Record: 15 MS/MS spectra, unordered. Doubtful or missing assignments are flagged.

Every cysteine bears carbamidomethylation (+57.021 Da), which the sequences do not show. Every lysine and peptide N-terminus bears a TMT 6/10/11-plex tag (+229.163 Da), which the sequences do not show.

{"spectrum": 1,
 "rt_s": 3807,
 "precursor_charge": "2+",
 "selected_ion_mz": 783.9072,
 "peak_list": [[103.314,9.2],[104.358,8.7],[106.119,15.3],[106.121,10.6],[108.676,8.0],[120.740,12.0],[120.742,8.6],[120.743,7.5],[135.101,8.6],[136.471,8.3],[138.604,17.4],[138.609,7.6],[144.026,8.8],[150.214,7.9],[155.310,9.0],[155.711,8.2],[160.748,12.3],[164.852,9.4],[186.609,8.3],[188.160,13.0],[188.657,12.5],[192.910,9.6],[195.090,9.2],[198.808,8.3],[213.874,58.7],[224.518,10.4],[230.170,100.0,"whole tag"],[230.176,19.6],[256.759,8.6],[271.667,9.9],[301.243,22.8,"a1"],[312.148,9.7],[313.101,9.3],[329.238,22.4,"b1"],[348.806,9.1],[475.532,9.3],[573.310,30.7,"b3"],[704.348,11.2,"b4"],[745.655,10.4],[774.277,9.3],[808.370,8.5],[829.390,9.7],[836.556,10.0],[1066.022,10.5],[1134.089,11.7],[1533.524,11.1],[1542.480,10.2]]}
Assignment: VEDMTEEQK (confidence 0.25)

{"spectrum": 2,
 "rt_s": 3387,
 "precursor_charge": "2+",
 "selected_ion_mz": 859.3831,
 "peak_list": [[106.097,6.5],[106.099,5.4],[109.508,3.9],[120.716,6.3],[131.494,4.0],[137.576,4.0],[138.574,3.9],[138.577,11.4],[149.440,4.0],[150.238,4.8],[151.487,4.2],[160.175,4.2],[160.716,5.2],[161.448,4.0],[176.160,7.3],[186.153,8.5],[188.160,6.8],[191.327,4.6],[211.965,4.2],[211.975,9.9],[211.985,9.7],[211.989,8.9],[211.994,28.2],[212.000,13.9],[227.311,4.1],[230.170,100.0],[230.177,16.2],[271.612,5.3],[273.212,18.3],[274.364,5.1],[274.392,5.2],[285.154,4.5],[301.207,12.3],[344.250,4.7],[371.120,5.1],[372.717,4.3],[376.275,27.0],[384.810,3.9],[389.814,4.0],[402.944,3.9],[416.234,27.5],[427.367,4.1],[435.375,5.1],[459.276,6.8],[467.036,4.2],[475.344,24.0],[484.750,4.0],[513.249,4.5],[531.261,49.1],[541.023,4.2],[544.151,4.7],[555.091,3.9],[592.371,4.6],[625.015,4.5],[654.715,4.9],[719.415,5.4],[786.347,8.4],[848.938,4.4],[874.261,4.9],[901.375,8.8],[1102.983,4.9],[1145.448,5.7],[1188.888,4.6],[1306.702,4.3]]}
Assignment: unknown

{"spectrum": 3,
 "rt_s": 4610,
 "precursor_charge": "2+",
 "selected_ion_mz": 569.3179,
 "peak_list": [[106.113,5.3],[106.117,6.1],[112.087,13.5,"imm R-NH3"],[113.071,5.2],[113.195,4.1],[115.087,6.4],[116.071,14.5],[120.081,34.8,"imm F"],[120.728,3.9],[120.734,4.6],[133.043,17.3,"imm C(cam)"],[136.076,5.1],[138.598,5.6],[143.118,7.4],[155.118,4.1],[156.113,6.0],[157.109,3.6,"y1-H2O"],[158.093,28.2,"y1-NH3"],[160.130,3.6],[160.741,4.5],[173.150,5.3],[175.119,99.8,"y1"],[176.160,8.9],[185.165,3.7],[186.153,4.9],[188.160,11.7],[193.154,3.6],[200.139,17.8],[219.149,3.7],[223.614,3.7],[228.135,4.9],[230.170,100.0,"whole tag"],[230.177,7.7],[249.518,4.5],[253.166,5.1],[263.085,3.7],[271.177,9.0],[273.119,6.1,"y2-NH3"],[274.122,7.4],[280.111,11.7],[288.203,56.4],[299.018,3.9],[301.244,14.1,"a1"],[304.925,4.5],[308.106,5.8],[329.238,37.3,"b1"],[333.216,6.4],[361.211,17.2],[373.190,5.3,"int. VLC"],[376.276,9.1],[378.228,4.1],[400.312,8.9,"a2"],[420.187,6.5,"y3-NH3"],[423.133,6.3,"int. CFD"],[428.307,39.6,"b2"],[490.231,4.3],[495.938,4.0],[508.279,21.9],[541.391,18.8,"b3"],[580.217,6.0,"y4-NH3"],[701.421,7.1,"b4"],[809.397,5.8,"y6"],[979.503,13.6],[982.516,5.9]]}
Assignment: VVLCFDR (confidence 0.55)

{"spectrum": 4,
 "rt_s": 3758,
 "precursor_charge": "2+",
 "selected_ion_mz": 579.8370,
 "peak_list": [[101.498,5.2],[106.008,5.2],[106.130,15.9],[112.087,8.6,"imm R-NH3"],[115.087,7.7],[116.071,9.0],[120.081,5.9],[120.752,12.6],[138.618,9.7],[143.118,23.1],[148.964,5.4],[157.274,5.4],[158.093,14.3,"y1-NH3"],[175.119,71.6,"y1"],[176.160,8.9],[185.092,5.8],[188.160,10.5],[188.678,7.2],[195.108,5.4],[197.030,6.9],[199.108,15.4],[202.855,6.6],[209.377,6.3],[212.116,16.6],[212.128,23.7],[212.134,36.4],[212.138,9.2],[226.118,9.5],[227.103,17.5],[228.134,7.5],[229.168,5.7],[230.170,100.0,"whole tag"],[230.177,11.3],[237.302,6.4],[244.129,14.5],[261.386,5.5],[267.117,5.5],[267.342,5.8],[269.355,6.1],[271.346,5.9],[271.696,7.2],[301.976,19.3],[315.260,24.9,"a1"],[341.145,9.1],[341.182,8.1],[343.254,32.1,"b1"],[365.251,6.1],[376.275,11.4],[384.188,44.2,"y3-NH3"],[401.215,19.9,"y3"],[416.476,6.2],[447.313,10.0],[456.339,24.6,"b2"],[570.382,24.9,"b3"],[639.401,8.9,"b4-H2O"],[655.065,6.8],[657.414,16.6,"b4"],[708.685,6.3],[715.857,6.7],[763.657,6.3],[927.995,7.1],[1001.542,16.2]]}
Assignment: LINSTPER (confidence 0.80)

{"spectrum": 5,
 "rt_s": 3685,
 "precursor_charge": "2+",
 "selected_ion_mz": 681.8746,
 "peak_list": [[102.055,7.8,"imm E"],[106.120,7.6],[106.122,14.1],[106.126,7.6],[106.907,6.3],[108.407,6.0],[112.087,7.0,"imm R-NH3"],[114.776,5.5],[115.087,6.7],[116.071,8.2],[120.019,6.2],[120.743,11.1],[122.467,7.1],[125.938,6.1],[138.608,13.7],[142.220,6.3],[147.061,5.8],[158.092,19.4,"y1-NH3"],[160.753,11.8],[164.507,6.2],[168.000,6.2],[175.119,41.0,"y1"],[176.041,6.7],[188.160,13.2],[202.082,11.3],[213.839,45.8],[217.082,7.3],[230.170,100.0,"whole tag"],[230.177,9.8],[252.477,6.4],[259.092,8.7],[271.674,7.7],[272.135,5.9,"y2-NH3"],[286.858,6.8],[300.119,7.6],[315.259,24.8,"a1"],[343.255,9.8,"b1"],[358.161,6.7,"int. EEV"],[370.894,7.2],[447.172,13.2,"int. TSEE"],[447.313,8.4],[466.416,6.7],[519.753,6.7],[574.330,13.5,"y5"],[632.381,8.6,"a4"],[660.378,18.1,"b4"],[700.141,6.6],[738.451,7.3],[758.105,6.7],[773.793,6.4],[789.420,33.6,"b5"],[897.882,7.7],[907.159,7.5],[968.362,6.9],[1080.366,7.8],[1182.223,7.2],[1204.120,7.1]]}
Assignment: ITSEEVVSNR (confidence 0.65)

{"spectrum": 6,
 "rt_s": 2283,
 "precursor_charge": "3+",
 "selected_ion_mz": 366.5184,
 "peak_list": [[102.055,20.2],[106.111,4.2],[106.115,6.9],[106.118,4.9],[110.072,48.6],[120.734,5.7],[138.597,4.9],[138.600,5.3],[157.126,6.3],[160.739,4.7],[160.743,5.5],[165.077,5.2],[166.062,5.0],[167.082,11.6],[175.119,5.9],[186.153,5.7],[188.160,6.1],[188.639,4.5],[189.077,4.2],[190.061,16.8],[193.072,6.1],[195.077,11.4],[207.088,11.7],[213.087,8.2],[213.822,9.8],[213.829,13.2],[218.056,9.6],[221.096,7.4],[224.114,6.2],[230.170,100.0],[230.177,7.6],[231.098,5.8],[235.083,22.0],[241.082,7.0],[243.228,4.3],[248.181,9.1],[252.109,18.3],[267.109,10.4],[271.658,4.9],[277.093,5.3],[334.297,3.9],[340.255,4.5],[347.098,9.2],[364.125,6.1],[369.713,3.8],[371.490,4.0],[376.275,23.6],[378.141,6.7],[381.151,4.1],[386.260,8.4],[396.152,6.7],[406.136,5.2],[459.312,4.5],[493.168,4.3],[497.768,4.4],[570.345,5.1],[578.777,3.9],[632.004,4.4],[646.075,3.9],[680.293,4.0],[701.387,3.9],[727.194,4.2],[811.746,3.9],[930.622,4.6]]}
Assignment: no confident match

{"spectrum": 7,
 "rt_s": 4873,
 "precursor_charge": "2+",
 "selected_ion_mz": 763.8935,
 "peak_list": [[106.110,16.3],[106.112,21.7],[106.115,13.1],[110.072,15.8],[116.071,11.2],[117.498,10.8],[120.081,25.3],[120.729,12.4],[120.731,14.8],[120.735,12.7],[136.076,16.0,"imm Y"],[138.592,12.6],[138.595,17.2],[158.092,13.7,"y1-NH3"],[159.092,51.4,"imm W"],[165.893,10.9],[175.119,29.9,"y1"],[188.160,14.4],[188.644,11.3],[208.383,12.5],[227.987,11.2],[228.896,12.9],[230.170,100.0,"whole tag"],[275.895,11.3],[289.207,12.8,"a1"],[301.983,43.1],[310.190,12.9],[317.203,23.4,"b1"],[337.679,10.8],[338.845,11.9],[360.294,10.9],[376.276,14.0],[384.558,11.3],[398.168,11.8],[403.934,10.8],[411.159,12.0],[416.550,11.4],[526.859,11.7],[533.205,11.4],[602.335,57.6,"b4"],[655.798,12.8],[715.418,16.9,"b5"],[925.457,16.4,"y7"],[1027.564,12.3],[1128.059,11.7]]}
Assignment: SLGDLWSYNSR (confidence 0.65)

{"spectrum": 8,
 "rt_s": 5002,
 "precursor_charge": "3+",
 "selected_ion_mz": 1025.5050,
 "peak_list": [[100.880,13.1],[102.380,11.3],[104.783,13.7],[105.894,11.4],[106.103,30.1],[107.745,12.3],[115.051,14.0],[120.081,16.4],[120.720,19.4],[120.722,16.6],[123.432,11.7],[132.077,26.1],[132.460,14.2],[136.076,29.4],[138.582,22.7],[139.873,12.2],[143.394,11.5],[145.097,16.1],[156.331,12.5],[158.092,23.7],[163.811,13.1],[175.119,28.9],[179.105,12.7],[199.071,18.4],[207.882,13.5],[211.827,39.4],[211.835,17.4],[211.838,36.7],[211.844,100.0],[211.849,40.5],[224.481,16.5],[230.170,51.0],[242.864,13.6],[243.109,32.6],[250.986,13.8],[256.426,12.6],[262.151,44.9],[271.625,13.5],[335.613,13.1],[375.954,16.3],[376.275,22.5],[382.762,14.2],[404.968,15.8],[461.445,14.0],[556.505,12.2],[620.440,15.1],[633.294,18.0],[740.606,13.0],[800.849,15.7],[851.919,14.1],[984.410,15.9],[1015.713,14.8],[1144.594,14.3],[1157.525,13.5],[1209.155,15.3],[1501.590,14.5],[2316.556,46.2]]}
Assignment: no reliable match

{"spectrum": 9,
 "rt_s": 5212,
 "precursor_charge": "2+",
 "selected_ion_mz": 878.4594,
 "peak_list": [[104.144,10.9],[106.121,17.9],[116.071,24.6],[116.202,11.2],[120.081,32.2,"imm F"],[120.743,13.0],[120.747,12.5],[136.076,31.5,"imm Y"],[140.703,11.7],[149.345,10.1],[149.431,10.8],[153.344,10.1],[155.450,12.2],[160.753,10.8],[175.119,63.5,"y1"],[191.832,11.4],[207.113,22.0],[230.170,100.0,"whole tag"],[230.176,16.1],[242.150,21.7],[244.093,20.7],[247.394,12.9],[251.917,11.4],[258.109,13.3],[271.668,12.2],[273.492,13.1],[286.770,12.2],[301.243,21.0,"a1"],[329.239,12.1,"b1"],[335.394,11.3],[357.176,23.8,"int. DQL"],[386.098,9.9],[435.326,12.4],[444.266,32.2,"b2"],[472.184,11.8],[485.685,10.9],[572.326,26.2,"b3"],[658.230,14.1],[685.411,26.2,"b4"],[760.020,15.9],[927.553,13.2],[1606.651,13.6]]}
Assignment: VDQLLQEYSFER (confidence 0.70)

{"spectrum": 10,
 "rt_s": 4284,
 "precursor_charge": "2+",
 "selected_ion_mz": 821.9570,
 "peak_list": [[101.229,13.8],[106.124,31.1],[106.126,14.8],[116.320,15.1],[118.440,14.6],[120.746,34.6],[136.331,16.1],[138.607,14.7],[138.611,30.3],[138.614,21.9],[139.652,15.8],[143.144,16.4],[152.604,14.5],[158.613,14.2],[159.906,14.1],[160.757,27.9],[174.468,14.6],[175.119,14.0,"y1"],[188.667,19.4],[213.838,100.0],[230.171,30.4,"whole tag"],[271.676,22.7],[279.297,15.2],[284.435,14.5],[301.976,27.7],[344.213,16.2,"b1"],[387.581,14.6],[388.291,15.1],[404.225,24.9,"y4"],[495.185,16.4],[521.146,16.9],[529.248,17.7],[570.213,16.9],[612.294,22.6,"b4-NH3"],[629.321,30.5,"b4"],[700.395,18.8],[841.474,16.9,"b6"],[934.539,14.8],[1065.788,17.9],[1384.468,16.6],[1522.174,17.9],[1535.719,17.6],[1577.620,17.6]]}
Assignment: NNGNVLIAVDTAGR (confidence 0.85)
Molecular formula: C66[13C]4H120N21[15N]O23
Share of listed intensity explained: 17%
Protein match: Probable cleavage and polyadenylation specificity factor subunit 2 (Cpsf100, Q9V3D6)
Protein positions: 229-242

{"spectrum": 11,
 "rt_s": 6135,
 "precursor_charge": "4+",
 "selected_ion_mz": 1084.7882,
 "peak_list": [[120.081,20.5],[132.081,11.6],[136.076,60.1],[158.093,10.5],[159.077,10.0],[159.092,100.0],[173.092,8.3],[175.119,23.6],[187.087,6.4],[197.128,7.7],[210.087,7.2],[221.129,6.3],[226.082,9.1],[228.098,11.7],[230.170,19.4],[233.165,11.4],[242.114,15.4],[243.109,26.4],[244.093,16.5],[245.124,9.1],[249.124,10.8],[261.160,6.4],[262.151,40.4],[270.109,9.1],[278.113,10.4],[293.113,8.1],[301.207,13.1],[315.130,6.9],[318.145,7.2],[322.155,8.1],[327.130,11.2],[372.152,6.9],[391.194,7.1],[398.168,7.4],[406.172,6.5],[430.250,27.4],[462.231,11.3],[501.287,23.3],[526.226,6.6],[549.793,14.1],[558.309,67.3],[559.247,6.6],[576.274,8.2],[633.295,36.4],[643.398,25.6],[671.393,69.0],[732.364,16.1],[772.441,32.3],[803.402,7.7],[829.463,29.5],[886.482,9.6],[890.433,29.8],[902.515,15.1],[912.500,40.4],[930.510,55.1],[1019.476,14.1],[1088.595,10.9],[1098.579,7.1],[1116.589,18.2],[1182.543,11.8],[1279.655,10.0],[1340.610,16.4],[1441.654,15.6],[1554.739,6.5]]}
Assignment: unassigned

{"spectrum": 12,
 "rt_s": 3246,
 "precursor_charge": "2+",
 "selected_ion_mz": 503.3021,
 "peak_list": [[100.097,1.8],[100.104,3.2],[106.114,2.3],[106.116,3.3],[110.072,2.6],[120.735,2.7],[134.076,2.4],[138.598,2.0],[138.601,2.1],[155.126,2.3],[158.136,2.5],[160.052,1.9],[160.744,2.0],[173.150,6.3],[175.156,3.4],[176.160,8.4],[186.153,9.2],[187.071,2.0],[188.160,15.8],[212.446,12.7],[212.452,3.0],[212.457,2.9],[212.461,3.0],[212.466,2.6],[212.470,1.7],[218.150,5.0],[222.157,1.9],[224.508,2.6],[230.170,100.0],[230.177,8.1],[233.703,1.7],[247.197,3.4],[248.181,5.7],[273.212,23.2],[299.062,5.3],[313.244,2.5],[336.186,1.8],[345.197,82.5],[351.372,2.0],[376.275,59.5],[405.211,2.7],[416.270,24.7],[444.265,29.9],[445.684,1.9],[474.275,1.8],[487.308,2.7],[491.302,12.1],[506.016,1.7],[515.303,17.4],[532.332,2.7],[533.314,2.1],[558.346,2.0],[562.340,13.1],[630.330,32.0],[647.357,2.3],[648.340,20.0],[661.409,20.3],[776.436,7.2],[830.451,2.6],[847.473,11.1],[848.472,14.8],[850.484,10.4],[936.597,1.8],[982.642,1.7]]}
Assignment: no reliable match

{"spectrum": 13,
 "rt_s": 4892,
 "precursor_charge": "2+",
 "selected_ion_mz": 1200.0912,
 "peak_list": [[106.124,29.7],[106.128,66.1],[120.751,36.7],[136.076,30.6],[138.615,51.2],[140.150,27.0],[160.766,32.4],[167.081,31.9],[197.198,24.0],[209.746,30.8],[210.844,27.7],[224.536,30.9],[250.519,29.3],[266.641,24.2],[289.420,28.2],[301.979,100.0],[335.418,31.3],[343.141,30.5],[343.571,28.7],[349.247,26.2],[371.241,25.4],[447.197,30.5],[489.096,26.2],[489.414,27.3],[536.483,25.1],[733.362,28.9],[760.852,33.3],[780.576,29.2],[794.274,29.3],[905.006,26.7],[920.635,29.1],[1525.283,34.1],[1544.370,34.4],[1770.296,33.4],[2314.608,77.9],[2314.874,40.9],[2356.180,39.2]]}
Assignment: unknown

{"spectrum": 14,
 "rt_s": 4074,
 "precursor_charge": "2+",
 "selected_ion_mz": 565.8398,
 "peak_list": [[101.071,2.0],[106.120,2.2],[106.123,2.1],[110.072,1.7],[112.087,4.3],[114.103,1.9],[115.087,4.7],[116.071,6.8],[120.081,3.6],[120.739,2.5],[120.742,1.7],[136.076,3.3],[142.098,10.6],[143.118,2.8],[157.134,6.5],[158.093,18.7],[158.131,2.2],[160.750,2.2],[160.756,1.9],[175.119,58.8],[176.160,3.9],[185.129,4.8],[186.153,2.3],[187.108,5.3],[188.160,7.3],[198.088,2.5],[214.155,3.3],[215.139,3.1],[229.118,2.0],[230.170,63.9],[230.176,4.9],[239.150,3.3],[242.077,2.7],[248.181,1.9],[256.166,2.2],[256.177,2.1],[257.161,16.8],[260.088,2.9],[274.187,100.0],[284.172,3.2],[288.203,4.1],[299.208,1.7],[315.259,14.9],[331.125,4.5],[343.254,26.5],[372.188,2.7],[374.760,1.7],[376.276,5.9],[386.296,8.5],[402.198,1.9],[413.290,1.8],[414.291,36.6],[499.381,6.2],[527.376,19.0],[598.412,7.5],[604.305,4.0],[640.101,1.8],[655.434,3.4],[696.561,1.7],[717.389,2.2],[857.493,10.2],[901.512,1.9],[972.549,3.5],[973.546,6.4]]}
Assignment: unidentified

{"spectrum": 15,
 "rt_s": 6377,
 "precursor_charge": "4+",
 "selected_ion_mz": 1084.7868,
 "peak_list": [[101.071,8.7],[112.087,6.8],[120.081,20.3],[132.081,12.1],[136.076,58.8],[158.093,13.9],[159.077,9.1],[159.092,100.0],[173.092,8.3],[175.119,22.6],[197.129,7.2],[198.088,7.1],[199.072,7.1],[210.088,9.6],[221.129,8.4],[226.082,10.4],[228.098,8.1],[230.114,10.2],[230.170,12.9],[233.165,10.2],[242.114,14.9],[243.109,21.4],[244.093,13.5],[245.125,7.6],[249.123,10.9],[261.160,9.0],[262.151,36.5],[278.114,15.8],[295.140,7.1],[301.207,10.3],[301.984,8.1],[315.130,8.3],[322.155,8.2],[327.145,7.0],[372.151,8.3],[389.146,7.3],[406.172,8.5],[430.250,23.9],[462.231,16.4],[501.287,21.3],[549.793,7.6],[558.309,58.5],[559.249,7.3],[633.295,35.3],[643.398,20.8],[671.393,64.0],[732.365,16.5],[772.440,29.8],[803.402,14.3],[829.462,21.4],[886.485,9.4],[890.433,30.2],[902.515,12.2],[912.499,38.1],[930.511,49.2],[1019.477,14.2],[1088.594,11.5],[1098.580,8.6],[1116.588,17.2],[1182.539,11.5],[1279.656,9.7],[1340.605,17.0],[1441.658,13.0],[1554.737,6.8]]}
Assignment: none found

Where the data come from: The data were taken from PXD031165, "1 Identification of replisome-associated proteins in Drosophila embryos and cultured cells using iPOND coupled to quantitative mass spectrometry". The sample is from Drosophila melanogaster. Sample conditions: material: whole embryos; time: 3-5 h after egg laying (post-MZT); extract: iPOND streptavidin pull-down of EdU-labelled nascent chromatin; multiplexed conditions: EdU pulse and thymidine chase replicates. The proteins were cleaved with trypsin. The fragments were produced by HCD.